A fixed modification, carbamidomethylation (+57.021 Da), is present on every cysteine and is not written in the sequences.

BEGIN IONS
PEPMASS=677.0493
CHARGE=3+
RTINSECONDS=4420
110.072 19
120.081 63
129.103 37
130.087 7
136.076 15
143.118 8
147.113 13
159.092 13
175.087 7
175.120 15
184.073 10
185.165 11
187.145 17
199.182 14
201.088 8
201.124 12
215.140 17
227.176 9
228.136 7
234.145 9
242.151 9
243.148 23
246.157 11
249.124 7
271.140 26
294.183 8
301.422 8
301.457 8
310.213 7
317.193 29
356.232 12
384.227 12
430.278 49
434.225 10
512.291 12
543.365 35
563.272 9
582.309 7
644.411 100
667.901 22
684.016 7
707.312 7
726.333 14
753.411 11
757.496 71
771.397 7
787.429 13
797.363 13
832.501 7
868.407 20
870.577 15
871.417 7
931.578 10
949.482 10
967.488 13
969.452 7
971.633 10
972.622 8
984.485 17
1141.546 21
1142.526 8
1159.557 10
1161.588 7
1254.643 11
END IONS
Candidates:
  GGGVIQSTASEATLITLLAAR 0.99
Modified residues: none | Elemental formula: C87H153N25O30 | Calculated monoisotopic mass: 2028.1215 Da | Bonds covered: 13 of 20 | Protein: Aromatic-L-amino-acid decarboxylase (ddc, Q7SZR0) | Species: Danio rerio
Annotation: 644.411 y6, 757.496 y7, 430.278 y4, 543.365 y5, 317.193 y3, 271.140 b4, 243.148 a4, 1141.546 b13-H2O, 215.140 internal TL, 187.145 internal TL-CO, 175.120 y1, 870.577 y8, 199.182 internal LI-CO, 356.232 a5, 384.227 b5, 512.291 b6, 1254.643 b14-H2O, 246.157 y2, 971.633 y9, 1159.557 b13, 242.151 internal IQ, 227.176 internal LI, 201.088 internal EA, 1142.526 b13-NH3, 771.397 b9, 969.452 b11-H2O

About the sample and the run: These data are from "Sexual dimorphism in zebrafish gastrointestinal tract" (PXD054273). The sample was obtained from Danio rerio. Sample details: material: gastrointestinal tract. The sample was digested using trypsin. Spectra from Q Exactive HF, fragmentation method HCD.